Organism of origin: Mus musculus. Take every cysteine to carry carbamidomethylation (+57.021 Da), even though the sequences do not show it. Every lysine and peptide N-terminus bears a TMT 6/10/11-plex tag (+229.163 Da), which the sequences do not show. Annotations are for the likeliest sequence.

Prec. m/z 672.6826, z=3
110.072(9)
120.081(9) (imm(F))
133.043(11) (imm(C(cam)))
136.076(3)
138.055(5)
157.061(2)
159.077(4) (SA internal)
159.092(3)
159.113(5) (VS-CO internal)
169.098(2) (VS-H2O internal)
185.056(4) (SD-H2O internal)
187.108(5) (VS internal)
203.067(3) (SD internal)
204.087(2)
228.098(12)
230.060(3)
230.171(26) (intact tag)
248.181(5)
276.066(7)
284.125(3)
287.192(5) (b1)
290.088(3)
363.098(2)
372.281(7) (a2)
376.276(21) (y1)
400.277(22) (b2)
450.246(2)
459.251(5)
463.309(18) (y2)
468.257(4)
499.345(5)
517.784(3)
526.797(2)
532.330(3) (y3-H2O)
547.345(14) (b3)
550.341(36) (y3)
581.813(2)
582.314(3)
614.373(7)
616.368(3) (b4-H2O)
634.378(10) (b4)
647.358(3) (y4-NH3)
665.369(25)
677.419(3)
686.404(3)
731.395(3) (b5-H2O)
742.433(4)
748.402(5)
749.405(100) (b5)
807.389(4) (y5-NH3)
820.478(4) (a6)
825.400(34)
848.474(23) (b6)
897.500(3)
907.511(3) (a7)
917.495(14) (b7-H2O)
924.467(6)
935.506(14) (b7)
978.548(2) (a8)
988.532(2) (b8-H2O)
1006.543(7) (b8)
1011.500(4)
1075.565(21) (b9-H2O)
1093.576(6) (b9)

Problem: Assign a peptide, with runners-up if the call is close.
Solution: GIFSDVSASVCNSSK, 90%

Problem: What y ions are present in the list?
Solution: y1, y2 and y3.

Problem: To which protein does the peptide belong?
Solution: Collagen alpha-6(VI) chain (Col6a6, Q8C6K9), residues 976 to 990.

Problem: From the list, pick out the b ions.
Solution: b1, b2, b3, b4, b5, b6, b7, b8 and b9.

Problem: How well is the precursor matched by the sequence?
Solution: The calculated m/z comes out at 672.6873, for an error of -6.9 ppm.